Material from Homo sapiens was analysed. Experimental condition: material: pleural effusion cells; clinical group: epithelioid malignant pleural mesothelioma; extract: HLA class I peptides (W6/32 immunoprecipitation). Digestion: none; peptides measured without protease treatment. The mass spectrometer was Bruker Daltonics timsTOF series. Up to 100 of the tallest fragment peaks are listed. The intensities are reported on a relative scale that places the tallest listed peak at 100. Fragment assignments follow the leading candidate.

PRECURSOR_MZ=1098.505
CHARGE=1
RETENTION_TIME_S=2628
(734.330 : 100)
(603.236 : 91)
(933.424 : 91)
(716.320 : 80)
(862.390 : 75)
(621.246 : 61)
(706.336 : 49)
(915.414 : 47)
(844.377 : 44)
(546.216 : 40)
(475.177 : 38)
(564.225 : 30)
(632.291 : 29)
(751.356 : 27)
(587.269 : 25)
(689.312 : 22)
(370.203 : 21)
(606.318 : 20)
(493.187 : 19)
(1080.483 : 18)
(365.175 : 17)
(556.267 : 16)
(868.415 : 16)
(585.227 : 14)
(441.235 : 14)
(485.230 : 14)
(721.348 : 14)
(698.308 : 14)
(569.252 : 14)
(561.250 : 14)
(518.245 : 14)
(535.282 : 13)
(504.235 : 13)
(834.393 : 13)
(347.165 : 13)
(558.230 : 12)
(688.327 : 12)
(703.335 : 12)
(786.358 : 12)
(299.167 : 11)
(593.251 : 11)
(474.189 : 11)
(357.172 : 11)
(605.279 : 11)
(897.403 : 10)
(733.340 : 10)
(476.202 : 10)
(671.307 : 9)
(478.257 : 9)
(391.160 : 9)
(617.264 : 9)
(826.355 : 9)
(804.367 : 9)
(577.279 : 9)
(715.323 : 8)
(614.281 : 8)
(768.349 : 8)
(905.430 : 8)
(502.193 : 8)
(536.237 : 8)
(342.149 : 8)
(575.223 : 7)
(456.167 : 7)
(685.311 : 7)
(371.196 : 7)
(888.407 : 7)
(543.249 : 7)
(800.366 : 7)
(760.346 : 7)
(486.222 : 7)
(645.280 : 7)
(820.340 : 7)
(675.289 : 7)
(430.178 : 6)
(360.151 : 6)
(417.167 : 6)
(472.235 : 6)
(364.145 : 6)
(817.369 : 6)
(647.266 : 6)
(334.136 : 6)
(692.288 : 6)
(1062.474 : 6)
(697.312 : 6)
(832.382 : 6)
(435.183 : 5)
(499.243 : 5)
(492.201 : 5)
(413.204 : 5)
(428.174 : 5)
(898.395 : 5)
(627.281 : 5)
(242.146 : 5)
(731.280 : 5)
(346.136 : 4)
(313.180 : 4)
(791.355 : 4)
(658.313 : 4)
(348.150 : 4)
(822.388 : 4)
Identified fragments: 242.146 = internal-LQ; 299.167 = internal-GLQ; 313.180 = internal-LQA; 334.136 = internal-FDA; 346.136 = internal-TFD-H2O; 347.165 = y3-H2O+; 357.172 = internal-DAGL; 364.145 = internal-TFD; 365.175 = y3+; 370.203 = internal-AGLQ; 391.160 = internal-FDAG; 435.183 = internal-TFDA; 478.257 = y4+; 493.187 = b4+; 535.282 = y5+; 536.237 = a5+; 546.216 = b5-H2O+; 564.225 = b5+; 593.251 = a6+; 603.236 = b6-H2O+; 606.318 = y6+; 621.246 = b6+; 703.335 = y7-H2O+; 706.336 = a7+; 716.320 = b7-H2O+; 721.348 = y7+; 734.330 = b7+; 834.393 = a8+; 844.377 = b8-H2O+; 862.390 = b8+; 868.415 = y8+; 905.430 = a9+; 915.414 = b9-H2O+; 933.424 = b9+; 1080.483 = prec-H2O+
Likeliest peptide: ETFDAGLQAF, confident, 99%
Modified residues: none
Elemental formula: C50H71N11O17
Monoisotopic mass: 1097.5029 Da
Share of listed intensity explained: 61%
Cleavages seen: 8 of 9
From protein: Spectrin alpha chain, non-erythrocytic 1 (SPTAN1, Q13813)
Precursor neutral mass: 1097.498 Da
Order not fixed by the main ion series: E1-T2